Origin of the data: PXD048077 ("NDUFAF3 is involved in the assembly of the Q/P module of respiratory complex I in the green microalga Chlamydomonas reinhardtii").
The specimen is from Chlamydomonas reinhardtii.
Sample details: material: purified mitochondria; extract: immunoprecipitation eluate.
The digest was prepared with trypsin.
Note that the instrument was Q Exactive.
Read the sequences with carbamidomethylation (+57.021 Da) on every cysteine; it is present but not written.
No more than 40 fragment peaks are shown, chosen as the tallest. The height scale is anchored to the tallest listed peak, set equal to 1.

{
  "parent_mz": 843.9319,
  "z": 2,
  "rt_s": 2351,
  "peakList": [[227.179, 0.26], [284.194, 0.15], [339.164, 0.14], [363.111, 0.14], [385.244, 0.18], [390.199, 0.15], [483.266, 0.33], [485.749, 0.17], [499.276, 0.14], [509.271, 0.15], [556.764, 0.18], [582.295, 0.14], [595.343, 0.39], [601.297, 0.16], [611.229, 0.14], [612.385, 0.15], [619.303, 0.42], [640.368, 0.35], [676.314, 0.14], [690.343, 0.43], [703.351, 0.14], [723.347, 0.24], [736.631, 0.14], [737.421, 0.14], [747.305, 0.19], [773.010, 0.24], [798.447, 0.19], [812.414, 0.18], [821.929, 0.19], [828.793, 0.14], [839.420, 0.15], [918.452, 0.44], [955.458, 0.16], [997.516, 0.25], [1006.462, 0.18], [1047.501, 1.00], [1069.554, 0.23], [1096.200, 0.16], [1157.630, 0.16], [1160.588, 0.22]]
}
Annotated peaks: y4 at 390.199 | y6 +QT at 619.303 | y7 +A at 690.343 | y9 +DL at 918.452 | y10 +E at 1047.501 | y11 +L at 1160.588 | b3 +LAV at 284.194 | b6 +ENL at 640.368 | b9 +EDL at 997.516 | y6-H2O at 601.297 | b5-H2O at 509.271
Proposed peptide: LAVENLEDLAQTAGDK - 0.90
PTMs: none
Molecular formula: C71H119N19O28
Calculated monoisotopic mass: 1685.8472 Da
Share of listed intensity explained: 41%
Backbone bonds with an ion: 7 of 15
Precursor neutral mass: 1685.849 Da